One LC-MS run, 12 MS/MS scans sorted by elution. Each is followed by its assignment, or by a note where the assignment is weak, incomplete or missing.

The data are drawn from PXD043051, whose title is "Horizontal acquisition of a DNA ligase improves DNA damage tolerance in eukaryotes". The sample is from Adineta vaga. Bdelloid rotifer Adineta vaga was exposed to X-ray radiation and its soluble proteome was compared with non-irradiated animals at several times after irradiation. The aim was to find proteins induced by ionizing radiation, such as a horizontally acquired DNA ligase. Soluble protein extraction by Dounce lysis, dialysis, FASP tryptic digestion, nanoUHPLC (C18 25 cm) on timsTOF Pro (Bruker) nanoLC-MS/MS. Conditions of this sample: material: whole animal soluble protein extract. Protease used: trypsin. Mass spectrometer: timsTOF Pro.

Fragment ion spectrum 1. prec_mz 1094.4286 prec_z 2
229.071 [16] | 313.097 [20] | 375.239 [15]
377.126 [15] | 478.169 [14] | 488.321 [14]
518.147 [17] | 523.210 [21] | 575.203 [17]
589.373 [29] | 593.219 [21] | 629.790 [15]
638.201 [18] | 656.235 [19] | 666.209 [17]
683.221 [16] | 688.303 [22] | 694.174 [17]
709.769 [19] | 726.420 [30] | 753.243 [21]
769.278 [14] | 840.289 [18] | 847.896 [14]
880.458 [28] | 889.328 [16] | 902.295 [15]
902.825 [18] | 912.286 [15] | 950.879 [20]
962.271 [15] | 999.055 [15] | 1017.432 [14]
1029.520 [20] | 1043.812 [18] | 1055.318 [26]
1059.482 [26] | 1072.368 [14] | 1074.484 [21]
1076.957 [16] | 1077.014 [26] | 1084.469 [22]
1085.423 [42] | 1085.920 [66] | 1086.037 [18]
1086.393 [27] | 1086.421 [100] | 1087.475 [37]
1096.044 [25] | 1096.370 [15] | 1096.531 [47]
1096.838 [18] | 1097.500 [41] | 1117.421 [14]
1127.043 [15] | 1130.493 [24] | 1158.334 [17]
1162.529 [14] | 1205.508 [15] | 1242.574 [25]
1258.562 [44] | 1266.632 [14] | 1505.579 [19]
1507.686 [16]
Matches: {"C(+57.02)QSC(+57.02)FSC(+57.02)PC(+57.02)C(+57.02)N(+0.98)HTLVTR": 0.55}
Fragment assignments: prec-NH3++ iso1 (1086.421) | prec-NH3++ (1085.920) | y10 (1258.562) | prec-H2O++ (1085.423) | y6 (726.420) | y5 (589.373) | b6-NH3 (753.243) | b4-H2O (518.147) | b5-NH3 (666.209) | b5 (683.221) | y10++ (629.790) | y3 (375.239) | b7-H2O (912.286) | y4 (488.321)

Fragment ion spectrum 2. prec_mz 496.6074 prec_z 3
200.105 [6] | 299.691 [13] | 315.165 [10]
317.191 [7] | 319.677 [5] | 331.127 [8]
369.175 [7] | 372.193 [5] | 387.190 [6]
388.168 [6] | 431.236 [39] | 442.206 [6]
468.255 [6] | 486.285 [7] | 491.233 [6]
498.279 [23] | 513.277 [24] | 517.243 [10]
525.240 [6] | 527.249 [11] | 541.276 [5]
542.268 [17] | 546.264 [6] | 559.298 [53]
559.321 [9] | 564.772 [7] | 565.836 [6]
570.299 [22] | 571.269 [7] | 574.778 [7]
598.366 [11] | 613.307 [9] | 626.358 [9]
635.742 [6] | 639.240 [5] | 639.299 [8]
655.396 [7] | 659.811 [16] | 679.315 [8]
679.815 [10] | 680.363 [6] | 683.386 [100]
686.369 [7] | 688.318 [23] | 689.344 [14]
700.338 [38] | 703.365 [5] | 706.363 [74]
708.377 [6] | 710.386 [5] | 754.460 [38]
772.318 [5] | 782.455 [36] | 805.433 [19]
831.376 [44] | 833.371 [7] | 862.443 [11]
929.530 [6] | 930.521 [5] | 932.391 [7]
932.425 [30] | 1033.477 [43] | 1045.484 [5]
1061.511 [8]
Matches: {"LRENIGVFQNAAR": 0.75}
Fragment assignments: b6 (683.386) | y6 (706.363) | y5 (559.298) | y4 (431.236) | a7 (754.460) | b7 (782.455) | b4 (513.277) | y7 (805.433) | y5-NH3 (542.268) | y6-NH3 (689.344) | a5 (598.366) | y8 (862.443) | b5 (626.358) | y3 (317.191) | b8 (929.530)

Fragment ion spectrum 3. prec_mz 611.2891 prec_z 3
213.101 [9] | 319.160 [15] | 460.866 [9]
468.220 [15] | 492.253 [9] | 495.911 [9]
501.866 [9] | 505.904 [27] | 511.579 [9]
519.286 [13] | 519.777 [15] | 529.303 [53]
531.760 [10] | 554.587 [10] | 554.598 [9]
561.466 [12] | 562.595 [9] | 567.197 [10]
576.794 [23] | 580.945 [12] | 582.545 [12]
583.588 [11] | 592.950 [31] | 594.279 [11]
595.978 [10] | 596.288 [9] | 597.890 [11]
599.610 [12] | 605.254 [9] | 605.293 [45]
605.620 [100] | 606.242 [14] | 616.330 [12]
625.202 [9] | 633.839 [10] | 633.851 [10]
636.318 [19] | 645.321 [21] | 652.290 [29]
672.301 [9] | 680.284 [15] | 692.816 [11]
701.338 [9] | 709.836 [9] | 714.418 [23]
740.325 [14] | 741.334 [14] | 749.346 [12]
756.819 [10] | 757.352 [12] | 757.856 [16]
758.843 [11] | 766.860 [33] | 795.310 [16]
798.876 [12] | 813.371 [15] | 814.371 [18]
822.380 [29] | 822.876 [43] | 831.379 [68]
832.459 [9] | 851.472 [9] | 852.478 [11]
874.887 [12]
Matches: {"GIENELDWHGKPLGDK + an aluminium ion in place of three protons (+23.958 Da) (site open)": 0.90}
Fragment assignments: prec-NH3+++ (605.620) | y14++ (831.379) | y5 (529.303) | prec-H2O+++ (605.293) | y14-NH3++ (822.876) | y13++ (766.860) | y14-H2O++ (822.380) | b11++ (652.290) | y10++ (576.794) | y7 (714.418) | b7 (795.310) | y13-H2O++ (757.856) | b6 (680.284) | y3 (319.160) | y9++ (519.286) | b13++ (757.352) | y14+++ (554.587) | b5 (567.197) | y8 (851.472) | y12++ (709.836)

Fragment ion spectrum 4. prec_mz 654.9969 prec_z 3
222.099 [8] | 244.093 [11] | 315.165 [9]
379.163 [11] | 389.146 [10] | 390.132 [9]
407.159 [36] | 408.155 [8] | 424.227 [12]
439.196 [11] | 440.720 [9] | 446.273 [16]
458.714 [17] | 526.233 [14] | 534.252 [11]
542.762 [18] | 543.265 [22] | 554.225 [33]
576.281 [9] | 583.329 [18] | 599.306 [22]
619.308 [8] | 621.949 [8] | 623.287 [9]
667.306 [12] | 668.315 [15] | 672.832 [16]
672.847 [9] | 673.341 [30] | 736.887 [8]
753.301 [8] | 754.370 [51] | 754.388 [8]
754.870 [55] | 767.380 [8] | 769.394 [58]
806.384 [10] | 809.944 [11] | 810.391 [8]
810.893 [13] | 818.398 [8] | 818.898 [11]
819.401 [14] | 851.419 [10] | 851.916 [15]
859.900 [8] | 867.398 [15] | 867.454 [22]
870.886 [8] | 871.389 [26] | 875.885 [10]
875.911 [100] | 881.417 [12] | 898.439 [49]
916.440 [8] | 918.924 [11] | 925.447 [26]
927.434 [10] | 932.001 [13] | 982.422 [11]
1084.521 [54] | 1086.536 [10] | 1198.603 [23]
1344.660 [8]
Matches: {"LVN(+0.98)QYFLWEGEHNGKK": 0.80, "LVNQ(+0.98)YFLWEGEHNGKK": 0.15}
The peaks do not settle the modification site.
Fragment assignments under the best match: y14++ (875.911) | y7 (769.394) | y12++ iso1 (754.870) | y9 (1084.521) | y12++ (754.370) | y8 (898.439) | internal N(+0.98)QY (407.159) | internal N(+0.98)QYF (554.225) | y15++ (925.447) | y10++ (599.306) | y9++ iso1 (543.265) | y5 (583.329) | y9++ (542.762) | y4 (446.273) | y11++ (672.832) | y14-NH3++ (867.398) | y13++ iso2 (819.401) | y8-NH3 (881.417) | internal N(+0.98)Q (244.093) | y13++ iso1 (818.898) | internal QYF (439.196) | y9-NH3++ (534.252) | y8-H2O++ (440.720) | internal FLWE (576.281) | b5 (619.308) | y13++ (818.398) | y11 (1344.660) | y15-H2O++ (916.440)

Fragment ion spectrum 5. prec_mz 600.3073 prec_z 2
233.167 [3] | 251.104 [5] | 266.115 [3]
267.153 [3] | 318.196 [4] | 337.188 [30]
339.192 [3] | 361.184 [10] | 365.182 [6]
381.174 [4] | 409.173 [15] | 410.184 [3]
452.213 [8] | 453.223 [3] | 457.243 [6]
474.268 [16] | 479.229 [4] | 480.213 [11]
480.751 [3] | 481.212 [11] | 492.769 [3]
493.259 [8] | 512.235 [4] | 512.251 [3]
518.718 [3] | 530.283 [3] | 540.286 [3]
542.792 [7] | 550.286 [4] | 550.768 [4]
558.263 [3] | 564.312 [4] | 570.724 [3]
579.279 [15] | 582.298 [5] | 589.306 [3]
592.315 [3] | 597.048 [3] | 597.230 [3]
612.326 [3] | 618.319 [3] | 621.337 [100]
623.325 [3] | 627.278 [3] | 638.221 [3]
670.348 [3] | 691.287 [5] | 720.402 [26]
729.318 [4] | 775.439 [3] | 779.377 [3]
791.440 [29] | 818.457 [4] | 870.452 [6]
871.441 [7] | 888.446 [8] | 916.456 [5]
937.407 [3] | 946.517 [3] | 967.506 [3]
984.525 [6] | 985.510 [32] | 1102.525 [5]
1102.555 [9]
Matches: {"VDPN(-17.03)AVFLGER": 0.75}
Fragment assignments: y5 (621.337) | y9 (985.510) | y7 (791.440) | y6 (720.402) | y4 (474.268) | b6 (579.279) | b4 (409.173) | b5 (480.213) | y3 (361.184) | y9++ (493.259) | a5 (452.213) | y8 (888.446) | y8-NH3 (871.441) | y8-H2O (870.452) | y4-NH3 (457.243) | internal PN(-17.03)AV (365.182) | y10++ (550.768) | a4 (381.174) | internal PN(-17.03)A (266.115) | y9-H2O (967.506) | internal PN(-17.03)AVF (512.251)

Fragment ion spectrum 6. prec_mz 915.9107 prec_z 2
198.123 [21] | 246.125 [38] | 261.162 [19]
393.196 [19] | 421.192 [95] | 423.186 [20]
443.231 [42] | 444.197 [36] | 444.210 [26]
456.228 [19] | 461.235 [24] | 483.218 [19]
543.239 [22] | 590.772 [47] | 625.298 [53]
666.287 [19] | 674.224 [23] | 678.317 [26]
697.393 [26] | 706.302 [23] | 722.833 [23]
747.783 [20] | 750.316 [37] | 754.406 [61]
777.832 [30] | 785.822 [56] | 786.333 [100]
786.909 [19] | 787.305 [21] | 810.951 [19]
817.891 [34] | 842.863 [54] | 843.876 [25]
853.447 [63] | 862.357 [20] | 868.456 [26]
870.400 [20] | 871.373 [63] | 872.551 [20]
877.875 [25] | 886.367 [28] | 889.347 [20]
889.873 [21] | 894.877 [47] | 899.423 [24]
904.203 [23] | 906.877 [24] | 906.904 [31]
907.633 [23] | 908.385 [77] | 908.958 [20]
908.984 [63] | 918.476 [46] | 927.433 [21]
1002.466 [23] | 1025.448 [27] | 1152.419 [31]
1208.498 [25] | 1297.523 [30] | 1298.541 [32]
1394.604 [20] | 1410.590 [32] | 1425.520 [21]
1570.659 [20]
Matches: {"FLC(+57.02)LGSEGGTYYQGEK plus a sodium ion in place of a proton (+21.982 Da), site not determined": 0.40}
Fragment assignments: b3 (421.192) | y7-NH3 (871.373) | y14++ (785.822) | y4-H2O (443.231) | y13 (1410.590) | prec-H2O++ (906.904) | y12 (1297.523) | b8 (886.367) | b6 (678.317) | y4-NH3 (444.210) | y4 (461.235) | y9 (1002.466) | y8-H2O (927.433) | y14 (1570.659) | y7-H2O (870.400) | a3 (393.196) | b2 (261.162)

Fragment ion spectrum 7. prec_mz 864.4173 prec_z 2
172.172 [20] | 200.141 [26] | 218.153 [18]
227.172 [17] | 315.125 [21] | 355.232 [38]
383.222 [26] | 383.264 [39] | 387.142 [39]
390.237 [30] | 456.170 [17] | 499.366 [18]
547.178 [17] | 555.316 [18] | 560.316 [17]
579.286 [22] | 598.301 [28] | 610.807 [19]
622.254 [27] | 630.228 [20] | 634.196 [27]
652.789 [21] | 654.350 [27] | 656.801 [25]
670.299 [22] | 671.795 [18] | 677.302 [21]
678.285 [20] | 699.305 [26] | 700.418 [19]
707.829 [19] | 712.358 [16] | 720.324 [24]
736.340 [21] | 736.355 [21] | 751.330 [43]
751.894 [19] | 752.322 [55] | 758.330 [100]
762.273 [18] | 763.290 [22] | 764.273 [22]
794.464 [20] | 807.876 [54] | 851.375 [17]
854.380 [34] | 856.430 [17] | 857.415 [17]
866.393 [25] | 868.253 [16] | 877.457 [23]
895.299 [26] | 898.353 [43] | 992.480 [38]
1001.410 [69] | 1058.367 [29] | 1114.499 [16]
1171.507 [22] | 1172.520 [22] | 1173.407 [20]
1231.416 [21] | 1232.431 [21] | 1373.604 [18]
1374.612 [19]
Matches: unidentified

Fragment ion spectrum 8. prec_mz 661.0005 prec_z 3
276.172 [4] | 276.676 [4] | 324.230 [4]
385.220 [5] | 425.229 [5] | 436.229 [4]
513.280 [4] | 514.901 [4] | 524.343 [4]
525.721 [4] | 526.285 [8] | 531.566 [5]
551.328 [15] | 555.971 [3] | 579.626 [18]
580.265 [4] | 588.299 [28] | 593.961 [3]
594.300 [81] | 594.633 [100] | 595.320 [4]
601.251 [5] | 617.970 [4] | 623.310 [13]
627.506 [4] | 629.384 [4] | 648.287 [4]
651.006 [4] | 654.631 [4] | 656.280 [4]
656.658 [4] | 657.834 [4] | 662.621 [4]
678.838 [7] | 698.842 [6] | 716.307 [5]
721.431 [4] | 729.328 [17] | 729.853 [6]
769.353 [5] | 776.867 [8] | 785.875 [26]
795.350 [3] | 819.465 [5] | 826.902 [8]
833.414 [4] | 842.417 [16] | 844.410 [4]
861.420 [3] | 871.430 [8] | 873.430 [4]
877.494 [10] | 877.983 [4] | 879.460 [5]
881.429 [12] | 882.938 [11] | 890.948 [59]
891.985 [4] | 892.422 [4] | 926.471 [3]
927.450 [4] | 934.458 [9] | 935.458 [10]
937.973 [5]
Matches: {"LSPLISDLSLYDIQHTK with a calcium ion in place of two protons (+37.947 Da); the site is not settled": 0.40}
Fragment assignments: y15+++ iso1 (594.633) | y15+++ (594.300) | y15++ (890.948) | y13++ (785.875) | y12++ (729.328) | y14++ (842.417) | y16+++ (623.310) | y16++ (934.458) | y13-H2O++ (776.867) | internal PLISD (526.285) | y3 (385.220) | y4 (513.280) | y14-H2O++ (833.414) | internal PLI (324.230) | b5 (524.343)

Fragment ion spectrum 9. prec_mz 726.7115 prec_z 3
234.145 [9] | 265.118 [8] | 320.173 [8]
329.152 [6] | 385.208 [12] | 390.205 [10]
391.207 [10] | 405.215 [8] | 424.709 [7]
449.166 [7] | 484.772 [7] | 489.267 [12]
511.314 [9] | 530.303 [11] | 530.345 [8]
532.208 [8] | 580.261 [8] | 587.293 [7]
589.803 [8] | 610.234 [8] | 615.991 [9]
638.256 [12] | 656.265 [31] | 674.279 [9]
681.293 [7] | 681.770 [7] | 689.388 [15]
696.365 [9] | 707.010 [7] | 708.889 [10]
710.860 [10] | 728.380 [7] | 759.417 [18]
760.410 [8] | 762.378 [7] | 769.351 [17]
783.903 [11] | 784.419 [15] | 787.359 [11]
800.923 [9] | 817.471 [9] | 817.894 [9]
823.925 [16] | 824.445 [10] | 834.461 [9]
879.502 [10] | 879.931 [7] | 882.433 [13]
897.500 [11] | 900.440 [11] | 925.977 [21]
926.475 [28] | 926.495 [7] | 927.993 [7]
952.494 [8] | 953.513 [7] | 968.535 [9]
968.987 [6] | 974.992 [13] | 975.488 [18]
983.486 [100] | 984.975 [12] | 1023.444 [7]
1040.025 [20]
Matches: {"VIDGFETLDELEKVSVNE(+14.02)K": 0.40, "VIDGFETLDELEK(+14.02)VSVNEK": 0.20, "VIDGFETLDELE(+14.02)KVSVNEK": 0.05}
The peaks do not settle the modification site.
Fragment assignments under the best match: y17++ (983.486) | y16++ iso1 (926.475) | y16++ (925.977) | y18++ (1040.025) | y17-NH3++ iso1 (975.488) | y13++ (759.417) | y14++ (823.925) | y6 (689.388) | y17-NH3++ (974.992) | b4 (385.208) | y9++ (530.303) | y12++ (708.889) | y7 (817.471) | internal DGFE (449.166) | b7 (762.378)

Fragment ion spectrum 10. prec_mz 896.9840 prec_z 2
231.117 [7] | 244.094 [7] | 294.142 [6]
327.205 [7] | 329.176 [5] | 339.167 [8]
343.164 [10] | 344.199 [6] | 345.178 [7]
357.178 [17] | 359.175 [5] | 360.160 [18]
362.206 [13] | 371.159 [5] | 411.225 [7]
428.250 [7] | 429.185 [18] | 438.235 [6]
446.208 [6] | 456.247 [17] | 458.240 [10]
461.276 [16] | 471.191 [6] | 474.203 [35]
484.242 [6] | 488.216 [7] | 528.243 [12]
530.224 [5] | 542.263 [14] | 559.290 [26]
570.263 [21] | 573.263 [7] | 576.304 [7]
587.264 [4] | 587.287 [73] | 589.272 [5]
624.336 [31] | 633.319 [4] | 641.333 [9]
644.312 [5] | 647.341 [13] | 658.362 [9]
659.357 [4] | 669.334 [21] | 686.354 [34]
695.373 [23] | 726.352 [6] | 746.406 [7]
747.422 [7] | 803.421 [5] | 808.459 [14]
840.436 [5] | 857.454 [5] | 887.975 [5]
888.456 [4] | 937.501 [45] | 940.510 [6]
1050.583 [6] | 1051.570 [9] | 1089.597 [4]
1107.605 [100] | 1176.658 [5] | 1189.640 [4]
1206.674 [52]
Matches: {"MVENLVGIELAYVNTK": 0.75}
Fragment assignments: y10 (1107.605) | b5 (587.287) | y11 (1206.674) | y8 (937.501) | b4 (474.203) | b6 (686.354) | y5 (624.336) | a5 (559.290) | y6 (695.373) | b5-NH3 (570.263) | b6-NH3 (669.334) | b3 (360.160) | internal ENL (357.178) | internal VENL (456.247) | y4 (461.276) | y7 (808.459) | y3 (362.206) | internal VEN (343.164) | a6 (658.362) | internal ENL-H2O (339.167) | b2 (231.117) | internal EN (244.094) | y3-NH3 (345.178) | internal NLV (327.205) | y9 (1050.583) | b7-NH3 (726.352) | a4 (446.208) | prec-H2O++ (887.975) | y10-H2O (1089.597) | y11-NH3 (1189.640)

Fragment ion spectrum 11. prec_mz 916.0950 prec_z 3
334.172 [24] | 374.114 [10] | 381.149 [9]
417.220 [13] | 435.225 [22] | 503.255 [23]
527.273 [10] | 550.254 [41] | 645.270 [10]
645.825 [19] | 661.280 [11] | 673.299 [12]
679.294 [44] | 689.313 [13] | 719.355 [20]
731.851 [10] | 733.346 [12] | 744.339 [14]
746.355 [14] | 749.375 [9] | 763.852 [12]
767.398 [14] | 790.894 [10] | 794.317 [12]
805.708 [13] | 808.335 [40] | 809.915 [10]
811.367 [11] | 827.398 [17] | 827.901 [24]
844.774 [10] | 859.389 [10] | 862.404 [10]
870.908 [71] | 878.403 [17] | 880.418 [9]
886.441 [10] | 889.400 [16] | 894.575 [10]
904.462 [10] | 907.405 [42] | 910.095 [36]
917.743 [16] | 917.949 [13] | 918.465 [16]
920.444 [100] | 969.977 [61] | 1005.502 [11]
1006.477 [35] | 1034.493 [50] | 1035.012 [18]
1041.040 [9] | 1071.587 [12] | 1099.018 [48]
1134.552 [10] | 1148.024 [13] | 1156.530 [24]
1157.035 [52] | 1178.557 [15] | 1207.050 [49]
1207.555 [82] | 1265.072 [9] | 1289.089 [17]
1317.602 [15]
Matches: {"LGYTDEEVVSTDFIGDTHSSIFDAK": 0.99}
Fragment assignments: y17++ (920.444) | b22++ (1207.555) | y16++ (870.908) | y18++ (969.977) | y21++ iso1 (1157.035) | y19++ (1034.493) | y22++ (1207.050) | y20++ (1099.018) | b6 (679.294) | b8 (907.405) | b5 (550.254) | b7 (808.335) | prec-H2O+++ (910.095) | b9 (1006.477) | y15++ iso1 (827.901) | b3 (334.172) | y21++ (1156.530) | y9++ (503.255) | b4 (435.225) | y13++ (719.355) | y12++ (645.825) | y15++ (827.398) | y24+++ (878.403) | b8-H2O (889.400) | y7 (767.398) | b4-H2O (417.220) | y21-NH3++ (1148.024) | b6-H2O (661.280) | y9 (1005.502) | y8-H2O (886.441) | y16-NH3++ (862.404) | y8 (904.462) | y7-H2O (749.375) | b23++ (1265.072)

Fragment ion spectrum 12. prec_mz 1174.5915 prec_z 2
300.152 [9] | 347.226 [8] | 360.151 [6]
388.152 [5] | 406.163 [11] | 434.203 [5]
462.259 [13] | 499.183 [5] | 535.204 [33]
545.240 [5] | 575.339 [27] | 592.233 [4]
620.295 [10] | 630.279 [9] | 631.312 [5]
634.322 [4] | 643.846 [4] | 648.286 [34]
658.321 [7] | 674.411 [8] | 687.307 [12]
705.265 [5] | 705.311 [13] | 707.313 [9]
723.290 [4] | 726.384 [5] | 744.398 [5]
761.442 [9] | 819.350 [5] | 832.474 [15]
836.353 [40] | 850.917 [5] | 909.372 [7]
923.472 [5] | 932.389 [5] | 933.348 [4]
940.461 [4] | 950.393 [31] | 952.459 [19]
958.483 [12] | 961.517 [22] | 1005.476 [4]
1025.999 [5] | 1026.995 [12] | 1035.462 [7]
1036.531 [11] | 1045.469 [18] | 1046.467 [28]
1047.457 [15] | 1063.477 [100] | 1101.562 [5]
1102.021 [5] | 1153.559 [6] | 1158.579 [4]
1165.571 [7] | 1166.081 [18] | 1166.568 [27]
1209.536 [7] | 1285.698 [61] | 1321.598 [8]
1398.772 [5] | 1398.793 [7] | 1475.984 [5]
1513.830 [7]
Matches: no peptide assigned